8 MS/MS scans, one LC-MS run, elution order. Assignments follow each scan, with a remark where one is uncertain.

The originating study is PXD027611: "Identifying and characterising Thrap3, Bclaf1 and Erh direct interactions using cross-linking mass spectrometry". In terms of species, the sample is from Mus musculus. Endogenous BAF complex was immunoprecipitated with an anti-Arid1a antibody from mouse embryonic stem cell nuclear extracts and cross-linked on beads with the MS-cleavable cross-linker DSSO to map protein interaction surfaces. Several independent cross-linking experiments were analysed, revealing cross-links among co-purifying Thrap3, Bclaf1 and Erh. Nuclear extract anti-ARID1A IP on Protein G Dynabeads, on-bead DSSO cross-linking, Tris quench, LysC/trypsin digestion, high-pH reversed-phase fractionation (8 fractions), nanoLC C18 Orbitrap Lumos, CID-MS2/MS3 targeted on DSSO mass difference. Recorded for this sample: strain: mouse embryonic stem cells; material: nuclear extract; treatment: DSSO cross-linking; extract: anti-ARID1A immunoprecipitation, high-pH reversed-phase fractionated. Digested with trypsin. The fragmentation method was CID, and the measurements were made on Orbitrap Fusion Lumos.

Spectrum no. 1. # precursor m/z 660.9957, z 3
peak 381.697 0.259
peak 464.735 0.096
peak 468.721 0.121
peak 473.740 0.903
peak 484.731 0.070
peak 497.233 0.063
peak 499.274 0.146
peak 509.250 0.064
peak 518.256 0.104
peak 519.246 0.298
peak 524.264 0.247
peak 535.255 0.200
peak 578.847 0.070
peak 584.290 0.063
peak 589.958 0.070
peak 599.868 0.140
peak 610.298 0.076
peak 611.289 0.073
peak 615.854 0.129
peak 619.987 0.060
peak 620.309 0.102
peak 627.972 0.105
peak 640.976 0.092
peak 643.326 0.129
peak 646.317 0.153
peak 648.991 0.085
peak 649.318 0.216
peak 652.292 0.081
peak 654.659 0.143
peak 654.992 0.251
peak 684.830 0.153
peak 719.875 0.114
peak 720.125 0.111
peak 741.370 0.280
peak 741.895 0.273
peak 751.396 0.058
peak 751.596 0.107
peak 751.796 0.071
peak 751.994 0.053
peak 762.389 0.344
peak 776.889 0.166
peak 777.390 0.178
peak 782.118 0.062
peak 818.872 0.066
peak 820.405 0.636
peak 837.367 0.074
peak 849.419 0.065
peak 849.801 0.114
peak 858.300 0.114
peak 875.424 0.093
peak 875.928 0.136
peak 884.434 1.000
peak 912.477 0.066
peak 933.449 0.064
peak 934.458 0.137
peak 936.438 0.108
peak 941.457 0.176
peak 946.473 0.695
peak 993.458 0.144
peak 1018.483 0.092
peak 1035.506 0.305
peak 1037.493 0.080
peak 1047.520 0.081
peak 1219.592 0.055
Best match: VNQSALEAVTPSPSFQQR + a sodium ion in place of a proton (+21.982 Da) (site open) (very likely)
Peaks accounted for: y6++ (381.697) | y8-H2O++ (464.735) | y8++ (473.740) | y9++ (524.264) | y16+++ (589.958) | y17+++ (627.972) | p-H2O+++ (654.992) | y12++ (684.830) | y13++ (741.370) | y6+ (762.389) | y14++ (776.889) | y14++ 13C (777.390) | y15++ (820.405) | y7+ (849.419) | y16-H2O++ (875.424) | y16-NH3++ (875.928) | y16++ (884.434) | b9+ (934.458) | y17++ (941.457) | y8+ (946.473) | b10-NH3+ (1018.483) | b10+ (1035.506) | y9+ (1047.520) | b12+ (1219.592)

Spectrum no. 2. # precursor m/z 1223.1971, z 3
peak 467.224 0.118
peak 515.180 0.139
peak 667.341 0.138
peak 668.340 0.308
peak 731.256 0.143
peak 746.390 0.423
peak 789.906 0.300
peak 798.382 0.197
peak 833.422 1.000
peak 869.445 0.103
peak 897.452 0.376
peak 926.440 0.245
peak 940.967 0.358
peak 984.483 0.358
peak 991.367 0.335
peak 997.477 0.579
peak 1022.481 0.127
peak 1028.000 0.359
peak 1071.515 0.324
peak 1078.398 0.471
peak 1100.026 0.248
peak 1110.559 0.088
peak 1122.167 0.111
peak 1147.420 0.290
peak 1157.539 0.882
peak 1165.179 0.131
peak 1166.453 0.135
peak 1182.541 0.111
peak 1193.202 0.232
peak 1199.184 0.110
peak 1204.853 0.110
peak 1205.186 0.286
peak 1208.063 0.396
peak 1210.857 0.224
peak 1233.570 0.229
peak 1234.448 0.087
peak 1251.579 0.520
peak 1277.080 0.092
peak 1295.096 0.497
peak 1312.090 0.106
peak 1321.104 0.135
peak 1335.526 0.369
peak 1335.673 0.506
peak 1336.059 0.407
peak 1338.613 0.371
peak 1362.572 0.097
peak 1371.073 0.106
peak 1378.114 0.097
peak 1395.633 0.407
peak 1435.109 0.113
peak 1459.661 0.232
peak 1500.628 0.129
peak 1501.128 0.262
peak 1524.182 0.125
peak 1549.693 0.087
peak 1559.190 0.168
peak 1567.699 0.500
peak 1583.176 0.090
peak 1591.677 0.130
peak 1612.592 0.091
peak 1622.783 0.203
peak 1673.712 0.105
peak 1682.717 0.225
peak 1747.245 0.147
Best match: [Formyl]-M[Oxidation]ETESEQNSSSTNGSSSSGASSRPQIAQMSLYER (long shot); else M[Oxidation]ETES[Formyl]EQNSSSTNGSSSSGASSRPQIAQMSLYER (long shot); else M[Oxidation]ETESEQNS[Formyl]SSTNGSSSSGASSRPQIAQMSLYER (long shot); else M[Oxidation]ETESEQNSS[Formyl]STNGSSSSGASSRPQIAQMSLYER (long shot)
Peaks accounted for under the best match: y3+ (467.224) | y5+ (667.341) | y11++ (668.340) | y12++ (746.390) | y13++ (789.906) | y6+ (798.382) | y14++ (833.422) | y16++ (897.452) | y7+ (926.440) | y17++ (940.967) | y18++ (984.483) | y8+ (997.477) | y19++ (1028.000) | y20++ (1071.515) | y21++ (1100.026) | y9+ (1110.559) | y11+ (1335.673) | b26++ (1336.059) | b27-H2O++ (1362.572) | b29++ (1501.128) | b32-H2O++ (1673.712) | b32++ (1682.717) | b33++ (1747.245)

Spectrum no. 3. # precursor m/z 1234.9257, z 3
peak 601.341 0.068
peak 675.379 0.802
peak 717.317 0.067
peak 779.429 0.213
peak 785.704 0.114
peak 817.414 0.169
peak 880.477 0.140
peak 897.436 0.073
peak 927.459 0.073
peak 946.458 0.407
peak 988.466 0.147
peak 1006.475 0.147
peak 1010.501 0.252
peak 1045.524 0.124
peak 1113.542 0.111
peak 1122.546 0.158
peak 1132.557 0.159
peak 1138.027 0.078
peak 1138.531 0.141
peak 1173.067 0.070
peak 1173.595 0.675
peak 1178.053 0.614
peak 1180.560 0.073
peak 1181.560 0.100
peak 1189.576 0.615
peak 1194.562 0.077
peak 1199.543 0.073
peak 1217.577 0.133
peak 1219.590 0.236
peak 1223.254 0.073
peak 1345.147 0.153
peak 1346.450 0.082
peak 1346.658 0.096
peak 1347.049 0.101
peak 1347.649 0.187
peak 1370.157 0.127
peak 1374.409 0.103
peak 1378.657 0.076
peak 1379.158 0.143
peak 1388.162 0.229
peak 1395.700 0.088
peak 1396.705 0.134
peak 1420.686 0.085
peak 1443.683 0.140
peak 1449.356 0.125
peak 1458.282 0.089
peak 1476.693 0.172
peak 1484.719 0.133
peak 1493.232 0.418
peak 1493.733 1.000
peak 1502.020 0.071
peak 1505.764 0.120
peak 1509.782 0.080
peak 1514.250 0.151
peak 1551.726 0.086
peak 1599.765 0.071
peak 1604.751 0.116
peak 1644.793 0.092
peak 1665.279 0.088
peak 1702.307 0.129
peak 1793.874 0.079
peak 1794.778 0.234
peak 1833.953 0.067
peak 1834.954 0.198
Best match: LWDSSQPISSQQTHLEFLQEQSSVETDNLQAR as its M+1 isotope (very likely)
Peaks accounted for: y5+ (601.341) | b6+ (717.317) | y7+ (817.414) | b8+ (927.459) | y8+ (946.458) | y17-H2O++ (988.466) | y9+ (1045.524) | b19++ (1113.542) | y19++ (1122.546) | y10+ (1132.557) | y20++ (1173.067) | b20++ (1178.053) | y11+ (1219.590) | y12+ (1347.649) | b24-NH3++ (1370.157) | b24++ (1378.657) | y24-H2O++ (1379.158) | y24++ (1388.162) | y13+ (1476.693) | y26++ (1493.232) | y26++ 13C (1493.733) | y14+ (1604.751)

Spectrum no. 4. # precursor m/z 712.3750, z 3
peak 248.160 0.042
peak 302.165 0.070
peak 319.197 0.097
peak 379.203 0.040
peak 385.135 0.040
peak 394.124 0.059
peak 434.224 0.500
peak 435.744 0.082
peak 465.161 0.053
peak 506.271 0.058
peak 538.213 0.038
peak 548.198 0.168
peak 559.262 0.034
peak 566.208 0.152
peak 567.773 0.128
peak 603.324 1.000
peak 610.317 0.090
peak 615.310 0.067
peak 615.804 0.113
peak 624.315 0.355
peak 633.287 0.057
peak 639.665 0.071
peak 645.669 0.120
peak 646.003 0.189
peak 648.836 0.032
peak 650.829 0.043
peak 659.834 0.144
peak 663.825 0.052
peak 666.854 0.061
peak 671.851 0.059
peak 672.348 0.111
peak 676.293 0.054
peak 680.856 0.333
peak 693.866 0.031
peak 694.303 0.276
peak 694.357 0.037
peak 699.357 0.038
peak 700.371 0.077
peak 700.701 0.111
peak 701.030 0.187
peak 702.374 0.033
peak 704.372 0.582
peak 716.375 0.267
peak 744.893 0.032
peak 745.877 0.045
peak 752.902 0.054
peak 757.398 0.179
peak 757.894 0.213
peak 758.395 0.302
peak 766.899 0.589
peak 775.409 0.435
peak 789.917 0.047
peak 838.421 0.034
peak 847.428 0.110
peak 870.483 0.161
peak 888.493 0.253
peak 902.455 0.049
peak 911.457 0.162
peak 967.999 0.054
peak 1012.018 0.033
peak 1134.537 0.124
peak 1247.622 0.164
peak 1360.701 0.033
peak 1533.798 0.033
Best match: LSIQDNNVDLILATPPFSR and a sodium ion in place of a proton (+21.982 Da), position not fixed by the fragments (very likely)
Peaks accounted for: y5++ (302.165) | y7-H2O++ (379.203) | y8-H2O++ (435.744) | y4+ (506.271) | y5+ (603.324) | y17+++ (645.669) | y17+++ 13C (646.003) | y6+ (704.372) | y7-H2O+ (757.398) | y7+ (775.409) | y14++ (789.917) | y15-H2O++ (838.421) | y15++ (847.428) | y8-H2O+ (870.483) | y8+ (888.493) | y16-H2O++ (902.455) | y16++ (911.457) | y17++ (967.999) | b10+ (1134.537) | b11+ (1247.622) | b12+ (1360.701)

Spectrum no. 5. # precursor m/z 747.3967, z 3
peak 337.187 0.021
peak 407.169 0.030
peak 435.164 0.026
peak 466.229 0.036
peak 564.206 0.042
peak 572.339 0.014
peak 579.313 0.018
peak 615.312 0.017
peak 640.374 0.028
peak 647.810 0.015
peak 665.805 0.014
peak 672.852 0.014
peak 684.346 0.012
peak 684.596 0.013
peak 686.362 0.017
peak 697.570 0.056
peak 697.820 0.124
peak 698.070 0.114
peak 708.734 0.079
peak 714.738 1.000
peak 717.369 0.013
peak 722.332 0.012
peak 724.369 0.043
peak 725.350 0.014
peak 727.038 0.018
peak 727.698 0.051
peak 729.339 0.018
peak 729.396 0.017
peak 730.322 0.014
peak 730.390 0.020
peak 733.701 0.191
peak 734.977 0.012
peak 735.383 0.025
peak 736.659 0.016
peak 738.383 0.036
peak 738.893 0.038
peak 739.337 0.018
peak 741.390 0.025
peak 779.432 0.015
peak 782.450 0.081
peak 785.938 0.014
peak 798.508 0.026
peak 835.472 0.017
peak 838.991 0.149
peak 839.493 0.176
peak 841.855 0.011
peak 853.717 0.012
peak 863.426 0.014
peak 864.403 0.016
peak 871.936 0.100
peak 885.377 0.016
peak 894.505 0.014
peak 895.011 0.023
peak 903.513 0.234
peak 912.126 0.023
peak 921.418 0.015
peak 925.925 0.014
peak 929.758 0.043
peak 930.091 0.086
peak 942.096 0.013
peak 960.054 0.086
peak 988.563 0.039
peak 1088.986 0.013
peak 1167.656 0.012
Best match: S[Phospho]PGLELPVMSHTILLVQPTK (very likely)
Peaks accounted for: b4-H3PO4+ (337.187) | a4+ (407.169) | b4+ (435.164) | b5-H3PO4+ (466.229) | b5+ (564.206) | y5+ (572.339) | b6-H3PO4+ (579.313) | y17+++ (640.374) | b13-H3PO4++ (672.852) | p-H3PO4+++ (714.738) | b14-H3PO4++ (729.396) | p-H2O+++ (741.390) | y14++ (782.450) | b15-H3PO4++ (785.938) | y7+ (798.508) | b16-H3PO4++ (835.472) | y15++ (838.991) | y15++ 13C (839.493) | y16-H2O++ (894.505) | y16-H2O++ 13C (895.011) | y16++ (903.513) | y17++ (960.054) | y18++ (988.563)

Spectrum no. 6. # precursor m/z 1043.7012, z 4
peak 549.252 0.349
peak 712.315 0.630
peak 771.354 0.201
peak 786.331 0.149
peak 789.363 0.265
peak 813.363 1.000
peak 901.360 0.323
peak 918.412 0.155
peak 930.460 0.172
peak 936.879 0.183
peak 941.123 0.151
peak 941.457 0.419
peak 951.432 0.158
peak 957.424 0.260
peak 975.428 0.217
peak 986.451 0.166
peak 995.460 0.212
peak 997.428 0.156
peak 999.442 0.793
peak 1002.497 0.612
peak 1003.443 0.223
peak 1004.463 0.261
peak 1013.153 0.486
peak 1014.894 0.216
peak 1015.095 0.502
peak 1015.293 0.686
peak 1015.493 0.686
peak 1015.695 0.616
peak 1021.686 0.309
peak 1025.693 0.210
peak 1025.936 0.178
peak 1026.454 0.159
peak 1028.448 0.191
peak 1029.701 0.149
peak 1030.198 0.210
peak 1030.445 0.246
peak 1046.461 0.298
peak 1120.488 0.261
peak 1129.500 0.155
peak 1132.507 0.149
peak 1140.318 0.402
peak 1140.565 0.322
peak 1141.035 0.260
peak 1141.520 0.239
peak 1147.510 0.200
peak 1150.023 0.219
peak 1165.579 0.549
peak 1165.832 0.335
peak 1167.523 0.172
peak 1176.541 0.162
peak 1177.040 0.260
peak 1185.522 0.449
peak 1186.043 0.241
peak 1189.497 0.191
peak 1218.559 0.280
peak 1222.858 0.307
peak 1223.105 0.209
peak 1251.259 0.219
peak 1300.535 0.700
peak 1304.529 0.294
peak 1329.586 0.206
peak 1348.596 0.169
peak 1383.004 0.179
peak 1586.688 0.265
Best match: GETTTEAVDAAT[Phospho]AEKVFKQY[Phospho]ANDN[Deamidated]GVDGEWTYDDATK (toss-up); else GETTTEAVDAAT[Phospho]AEKVFKQY[Phospho]ANDNGVDGEWTYDDATK as its M+1 isotope (long shot)
Peaks accounted for under the best match: y5+ (549.252) | y6+ (712.315) | b8-H2O+ (771.354) | y14++ (786.331) | b8+ (789.363) | y7+ (813.363) | b10-H2O+ (957.424) | b10+ (975.428) | y8+ (999.442) | b11-H2O+ (1028.448) | b11+ (1046.461) | b12-H3PO4+ (1129.500) | y11+ (1300.535) | b14-H3PO4+ (1329.586)

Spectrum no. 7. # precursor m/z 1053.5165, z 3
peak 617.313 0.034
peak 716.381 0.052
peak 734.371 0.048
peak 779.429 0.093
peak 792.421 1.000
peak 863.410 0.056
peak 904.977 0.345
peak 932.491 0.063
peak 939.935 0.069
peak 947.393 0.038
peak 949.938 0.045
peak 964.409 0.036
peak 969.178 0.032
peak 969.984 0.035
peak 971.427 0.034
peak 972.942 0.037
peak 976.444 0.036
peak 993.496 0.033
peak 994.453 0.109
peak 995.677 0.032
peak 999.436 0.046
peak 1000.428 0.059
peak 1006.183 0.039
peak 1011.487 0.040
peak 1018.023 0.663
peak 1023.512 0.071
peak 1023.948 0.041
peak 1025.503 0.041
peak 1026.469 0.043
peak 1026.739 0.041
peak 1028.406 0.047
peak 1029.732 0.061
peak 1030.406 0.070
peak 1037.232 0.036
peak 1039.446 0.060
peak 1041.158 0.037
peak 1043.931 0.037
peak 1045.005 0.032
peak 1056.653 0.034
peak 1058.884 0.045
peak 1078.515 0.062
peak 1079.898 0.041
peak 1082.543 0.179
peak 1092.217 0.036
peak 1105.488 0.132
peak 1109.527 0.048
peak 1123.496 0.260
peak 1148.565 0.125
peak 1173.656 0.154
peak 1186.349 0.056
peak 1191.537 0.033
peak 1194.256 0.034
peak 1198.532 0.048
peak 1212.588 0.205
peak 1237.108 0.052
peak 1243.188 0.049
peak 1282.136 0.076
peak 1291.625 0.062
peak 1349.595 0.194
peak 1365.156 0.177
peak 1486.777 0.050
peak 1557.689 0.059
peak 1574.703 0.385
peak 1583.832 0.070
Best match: VESIFGTEMEPEPQPPSEPVSGMLELLSK as its M+1 isotope (very likely)
Peaks accounted for: b7+ (734.371) | y15++ (792.421) | b8+ (863.410) | y17++ (904.977) | b9-H2O+ (976.444) | b9+ (994.453) | y19++ (1018.023) | y20++ (1082.543) | b10-H2O+ (1105.488) | b10+ (1123.496) | y11+ (1173.656) | y22++ (1212.588) | y24++ (1291.625) | b12+ (1349.595) | y25++ (1365.156) | y14+ (1486.777) | b14-NH3+ (1557.689) | b14+ (1574.703) | y15+ (1583.832)

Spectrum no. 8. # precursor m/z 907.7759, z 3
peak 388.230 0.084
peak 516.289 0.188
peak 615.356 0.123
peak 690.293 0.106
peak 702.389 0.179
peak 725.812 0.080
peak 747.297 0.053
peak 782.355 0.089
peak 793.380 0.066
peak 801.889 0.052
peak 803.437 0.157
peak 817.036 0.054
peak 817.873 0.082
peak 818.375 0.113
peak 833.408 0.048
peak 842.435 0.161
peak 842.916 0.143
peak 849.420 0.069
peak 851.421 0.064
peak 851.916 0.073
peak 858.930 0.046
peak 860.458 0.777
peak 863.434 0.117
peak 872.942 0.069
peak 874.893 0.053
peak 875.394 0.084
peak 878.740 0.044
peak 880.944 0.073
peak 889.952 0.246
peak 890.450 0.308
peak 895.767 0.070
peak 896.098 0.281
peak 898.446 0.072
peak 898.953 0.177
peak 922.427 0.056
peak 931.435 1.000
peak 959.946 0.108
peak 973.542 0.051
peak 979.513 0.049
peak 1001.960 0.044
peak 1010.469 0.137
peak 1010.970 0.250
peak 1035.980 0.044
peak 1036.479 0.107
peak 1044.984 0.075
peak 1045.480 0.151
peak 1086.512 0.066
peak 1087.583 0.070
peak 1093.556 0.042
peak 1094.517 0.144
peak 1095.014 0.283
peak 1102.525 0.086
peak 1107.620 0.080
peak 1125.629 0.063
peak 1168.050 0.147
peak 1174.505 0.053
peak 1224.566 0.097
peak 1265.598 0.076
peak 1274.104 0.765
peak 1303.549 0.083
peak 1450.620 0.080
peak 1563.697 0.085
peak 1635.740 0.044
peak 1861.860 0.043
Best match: MGSENLN[Deamidated]GQLEEFLANIGTSVQNVR (likely); else MGSEN[Deamidated]LNGQLEEFLANIGTSVQNVR (long shot)
Peaks accounted for under the best match: y3+ (388.230) | y4+ (516.289) | y5+ (615.356) | y6+ (702.389) | b7+ (747.297) | y7+ (803.437) | y8+ (860.458) | y9+ (973.542) | y10+ (1087.583) | y20-NH3++ (1093.556) | b11+ (1174.505) | b12+ (1303.549) | b13+ (1450.620) | b14+ (1563.697) | b17+ (1861.860)